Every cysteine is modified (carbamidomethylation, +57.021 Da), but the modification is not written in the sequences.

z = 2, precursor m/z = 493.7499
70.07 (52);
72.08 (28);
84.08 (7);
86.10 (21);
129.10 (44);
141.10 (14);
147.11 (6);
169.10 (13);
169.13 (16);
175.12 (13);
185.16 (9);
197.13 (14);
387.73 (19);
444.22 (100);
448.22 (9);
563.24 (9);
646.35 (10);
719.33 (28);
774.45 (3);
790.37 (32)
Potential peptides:
- VPAGVDTGDR [near certain]
Modified residues: none | Formula: C40H67N13O16 | Theoretical neutral mass: 985.4829 Da | Mass error: +2.4 ppm | Share of listed intensity explained: 74% | Bond coverage: 6 of 9
Assigned peaks: 444.22 (y9++) | 70.07 (imm P) | 790.37 (y8) | 719.33 (y7) | 72.08 (imm V) | 169.13 (a2) | 197.13 (b2) | 141.10 (internal PA-CO) | 169.10 (internal PA) | 175.12 (y1) | 563.24 (y5) | 448.22 (y4)

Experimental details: Sampled organism(s): Pseudomonas putida KT2440. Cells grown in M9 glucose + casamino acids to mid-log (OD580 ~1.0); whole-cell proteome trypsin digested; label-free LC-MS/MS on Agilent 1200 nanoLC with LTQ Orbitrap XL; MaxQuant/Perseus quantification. Sample conditions: strain: PaW85 (KT2440 isogenic); material: whole cells; genotype: wild type; medium: M9 glucose + casamino acids; time: mid-log phase. Proteins were subjected to digestion with trypsin. The instrument in this experiment was LTQ Orbitrap XL.